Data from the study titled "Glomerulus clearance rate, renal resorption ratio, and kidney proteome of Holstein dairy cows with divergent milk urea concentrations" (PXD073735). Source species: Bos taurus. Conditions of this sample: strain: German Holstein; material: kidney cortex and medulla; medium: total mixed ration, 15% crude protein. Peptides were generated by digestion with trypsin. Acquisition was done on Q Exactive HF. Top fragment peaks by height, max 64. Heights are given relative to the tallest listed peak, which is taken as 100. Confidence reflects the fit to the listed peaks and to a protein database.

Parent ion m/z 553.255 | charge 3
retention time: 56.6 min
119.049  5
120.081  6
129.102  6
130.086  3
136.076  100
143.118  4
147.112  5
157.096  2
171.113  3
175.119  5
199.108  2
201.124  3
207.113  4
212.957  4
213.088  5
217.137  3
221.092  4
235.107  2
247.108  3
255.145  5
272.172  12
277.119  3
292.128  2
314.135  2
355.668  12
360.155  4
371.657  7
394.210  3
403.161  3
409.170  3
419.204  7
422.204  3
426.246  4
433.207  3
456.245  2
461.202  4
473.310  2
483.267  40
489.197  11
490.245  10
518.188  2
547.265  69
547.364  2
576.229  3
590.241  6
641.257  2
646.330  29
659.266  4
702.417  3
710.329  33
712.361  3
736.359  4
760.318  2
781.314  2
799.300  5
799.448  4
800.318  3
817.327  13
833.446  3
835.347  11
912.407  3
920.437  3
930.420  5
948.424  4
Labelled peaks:
  175.119 y1
  272.172 y2
  419.204 y3
  490.245 y4
  547.265 y5
  710.329 y6
  355.668 y6²⁺
  199.108 b2
  314.135 b3
  461.202 b4
  590.241 b5
  835.347 b8
  948.424 b9
  255.145 y2-NH3
  426.246 y4-CH4SO
  483.267 y5-CH4SO
  646.330 y6-CH4SO
  659.266 b6-H2O
  760.318 b7-H2O
  930.420 b9-H2O
  171.113 a2
  433.207 a4
  920.437 a9
  213.088 internal-PD
  221.092 internal-YG
  277.119 internal-FE
  292.128 internal-YGA
  360.155 internal-PDF
  489.197 internal-PDFE
  576.229 internal-PDFES
  120.081 immonium F
  136.076 immonium Y
Leading candidate: TPDFESTGLYGAM[Oxidation]PR
Chance of being right: 99%
Mods: oxidation on M13; Formula: C72H108N18O25S; Share of listed intensity explained: 78%; Bonds covered: 11 of 14; Measured neutral mass: 1656.743 Da